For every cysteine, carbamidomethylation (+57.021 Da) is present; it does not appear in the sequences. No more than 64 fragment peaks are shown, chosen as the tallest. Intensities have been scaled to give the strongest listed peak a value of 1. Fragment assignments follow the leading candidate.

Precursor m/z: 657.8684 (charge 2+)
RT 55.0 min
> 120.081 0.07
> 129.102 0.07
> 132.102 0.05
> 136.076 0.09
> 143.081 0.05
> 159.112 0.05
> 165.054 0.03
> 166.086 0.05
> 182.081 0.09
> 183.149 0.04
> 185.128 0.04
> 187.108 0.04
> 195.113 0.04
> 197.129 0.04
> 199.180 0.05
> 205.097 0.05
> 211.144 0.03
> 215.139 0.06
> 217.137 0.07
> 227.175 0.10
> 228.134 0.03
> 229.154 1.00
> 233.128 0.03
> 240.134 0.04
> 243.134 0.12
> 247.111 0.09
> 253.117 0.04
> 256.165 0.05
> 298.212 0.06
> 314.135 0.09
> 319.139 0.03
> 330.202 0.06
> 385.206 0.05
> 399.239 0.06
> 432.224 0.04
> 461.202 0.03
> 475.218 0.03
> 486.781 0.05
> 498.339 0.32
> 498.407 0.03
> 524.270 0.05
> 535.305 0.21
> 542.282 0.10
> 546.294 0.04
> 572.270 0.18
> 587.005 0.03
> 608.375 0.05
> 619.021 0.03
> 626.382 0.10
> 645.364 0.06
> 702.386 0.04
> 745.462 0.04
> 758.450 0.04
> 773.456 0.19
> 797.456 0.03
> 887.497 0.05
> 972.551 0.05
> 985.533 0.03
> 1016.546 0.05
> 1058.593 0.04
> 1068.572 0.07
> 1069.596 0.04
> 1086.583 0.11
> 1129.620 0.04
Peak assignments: {"y2": 229.15, "b7": 773.46, "LE internal": 243.13, "b10": 1086.58, "y5": 542.28, "b6": 626.38, "PDT internal": 314.14, "imm. F": 120.08, "b10-H2O": 1068.57, "y3": 330.20, "LE-CO internal": 215.14, "b6-H2O": 608.38, "y1": 132.10, "b4": 385.21, "b2": 143.08, "b3": 256.17, "y5-H2O": 524.27, "a10": 1058.59, "AL internal": 185.13, "a7": 745.46, "y2-H2O": 211.14, "b9": 985.53, "FPDT internal": 461.20}
Match: AALEKLFPDTPL
Confidence: 0.99
Runners-up: none in contention
Elemental formula: C62H99N13O18; Precursor error: -0.7 ppm; Intensity explained: 49%; Bonds covered: 8 of 11; Protein match: Interleukin enhancer-binding factor 3 (ILF3, Q12906); Organism: Homo sapiens; Observed mass: 1313.722 Da

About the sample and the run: Biological source: Homo sapiens. Anti-HA immunoprecipitation from HEK 293T cells; S-trap digestion with chymotrypsin, reduction and alkylation, Oasis HLB cleanup; nanoAcquity nanoLC on Q Exactive Plus, DDA Top10; Proteome Discoverer search for arginine methylation. Conditions of this sample: strain: HEK 293T; extract: chymotrypsin digest. Protein digestion was performed with chymotrypsin. Fragmentation used: HCD.